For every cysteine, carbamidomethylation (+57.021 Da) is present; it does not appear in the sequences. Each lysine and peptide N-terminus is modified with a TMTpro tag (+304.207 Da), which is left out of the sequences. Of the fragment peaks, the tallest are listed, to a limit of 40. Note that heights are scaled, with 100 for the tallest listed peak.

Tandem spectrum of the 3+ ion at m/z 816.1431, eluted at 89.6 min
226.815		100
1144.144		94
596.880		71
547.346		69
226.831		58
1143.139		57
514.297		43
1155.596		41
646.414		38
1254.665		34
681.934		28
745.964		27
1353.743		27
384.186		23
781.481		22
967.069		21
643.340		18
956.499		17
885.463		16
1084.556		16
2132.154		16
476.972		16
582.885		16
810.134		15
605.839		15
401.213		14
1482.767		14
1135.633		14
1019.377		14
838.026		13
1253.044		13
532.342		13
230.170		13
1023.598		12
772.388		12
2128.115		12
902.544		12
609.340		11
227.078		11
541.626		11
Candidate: NIKEVVAQAIEELPER
Probability correct: 99%
Chemical formula: C96[13C]14H186N24[15N]4O33
Calculated mass: 2445.4088 Da
Mass error: -0.6 ppm
Intensity explained: 57%
Backbone bonds with an ion: 12 of 15
From protein: RNA polymerase sigma factor (fliA, Q6MI54)
Protein positions: 190-205
Neutral mass: 2445.407 Da
Order taken from the database: N1-I2, P14-R16
Explained peaks: 384.186 y(3)-NH3; 401.213 y(3); 514.297 y(4); 532.342 b(2); 547.346 b(4)++; 596.880 b(5)++; 643.340 y(5); 646.414 b(6)++; 681.934 b(7)++; 745.964 b(8)++; 772.388 y(6); 781.481 b(9)++; 810.134 precursor-H2O+++; 838.026 b(10)++; 885.463 y(7); 902.544 b(11)++; 956.499 y(8); 967.069 b(12)++; 1023.598 b(13)++; 1084.556 y(9); 1155.596 y(10); 1254.665 y(11); 1353.743 y(12); 1482.767 y(13)

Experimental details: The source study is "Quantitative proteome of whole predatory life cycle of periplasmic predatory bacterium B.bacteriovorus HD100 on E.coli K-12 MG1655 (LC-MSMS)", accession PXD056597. The sample under study is from Bdellovibrio bacteriovorus HD100. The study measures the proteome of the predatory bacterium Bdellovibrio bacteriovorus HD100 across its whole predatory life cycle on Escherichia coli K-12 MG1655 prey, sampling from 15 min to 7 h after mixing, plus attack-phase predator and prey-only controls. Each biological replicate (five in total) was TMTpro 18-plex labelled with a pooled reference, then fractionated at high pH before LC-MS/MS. Experimental condition: strain: HD100 and K-12 MG1655; material: cell pellet; genotype: wild type; medium: Ca/HEPES buffer. Proteins were digested with trypsin. The experiment used Orbitrap Fusion Lumos as its mass spectrometer.